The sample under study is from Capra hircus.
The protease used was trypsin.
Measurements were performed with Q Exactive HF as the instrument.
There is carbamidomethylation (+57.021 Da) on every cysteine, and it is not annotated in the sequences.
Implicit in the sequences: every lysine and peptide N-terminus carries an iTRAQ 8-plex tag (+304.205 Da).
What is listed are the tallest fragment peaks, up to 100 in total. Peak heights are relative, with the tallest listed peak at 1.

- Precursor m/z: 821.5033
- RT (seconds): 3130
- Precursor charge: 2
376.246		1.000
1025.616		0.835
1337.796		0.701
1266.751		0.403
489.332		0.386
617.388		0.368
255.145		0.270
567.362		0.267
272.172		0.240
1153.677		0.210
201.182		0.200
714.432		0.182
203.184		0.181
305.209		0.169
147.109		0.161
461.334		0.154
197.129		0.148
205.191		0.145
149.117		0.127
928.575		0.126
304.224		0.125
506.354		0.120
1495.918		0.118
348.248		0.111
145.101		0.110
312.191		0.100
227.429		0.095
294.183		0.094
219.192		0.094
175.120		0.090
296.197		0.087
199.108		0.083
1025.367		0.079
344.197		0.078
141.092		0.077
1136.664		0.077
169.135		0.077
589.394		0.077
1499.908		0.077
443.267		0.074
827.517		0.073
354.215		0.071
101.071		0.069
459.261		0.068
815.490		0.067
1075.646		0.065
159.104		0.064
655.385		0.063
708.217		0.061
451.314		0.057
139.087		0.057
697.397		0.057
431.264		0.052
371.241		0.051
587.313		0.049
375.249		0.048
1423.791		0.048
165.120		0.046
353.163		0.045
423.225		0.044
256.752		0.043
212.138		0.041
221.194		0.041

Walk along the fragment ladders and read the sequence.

Converting the precursor at m/z 821.5033 (2+) to neutral mass gives 1640.992 Da.

y series from the C-terminal end, starting value H2O + H+ (19.018):
y1 175.120: +156.102 = R
y2 272.172: +97.052 = P
y3 371.241: +99.069 = V
y5 567.362: +196.121 = a gap that may be P + V (this step gives no order)
y7 827.517: +260.155 = a gap that may be F + L/I (this step gives no order)
y9 1025.616: +198.099 = a gap that may be P + T (this step gives no order)
y10 1153.677: +128.061 = Q
y11 1266.751: +113.074 = L/I
Last y ion to MH+: 375.25 = A with the terminal +304.21

b ladder, read from the N-terminal end, beginning with a proton (1.007):
b1 376.246: +375.239 = A with the terminal +304.21
b2 489.332: +113.086 = L/I
b3 617.388: +128.056 = Q
b4 714.432: +97.044 = P
b5 815.490: +101.058 = T
b6 928.575: +113.085 = L/I
b7 1075.646: +147.071 = F

From these steps alone: ALQPTLF<gap 196.121>VPR. Mass does not tell L from I, so L stands for either.

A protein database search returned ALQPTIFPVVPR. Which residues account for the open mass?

PV weighs 196.121, for the gap of 196.121.
Calculated mass 1640.992 Da; observed 1640.992 Da.

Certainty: confident
Peaks accounted for: 101.071 (immonium Q) | 169.135 (int. PV-CO) | 175.120 (y1) | 197.129 (int. PV) | 199.108 (int. PT) | 255.145 (y2-NH3) | 272.172 (y2) | 294.183 (int. PTI-H2O) | 296.197 (int. PVV) | 312.191 (int. PTI) | 344.197 (int. FPV) | 348.248 (a1) | 354.215 (y3-NH3) | 371.241 (y3) | 376.246 (b1) | 443.267 (int. FPVV) | 459.261 (int. PTIF) | 461.334 (a2) | 489.332 (b2) | 567.362 (y5) | 589.394 (a3) | 617.388 (b3) | 655.385 (int. PTIFPV) | 697.397 (y6-NH3) | 714.432 (b4) | 815.490 (b5) | 827.517 (y7) | 928.575 (b6) | 1025.616 (y9) | 1075.646 (b7) | 1136.664 (y10-NH3) | 1153.677 (y10) | 1266.751 (y11)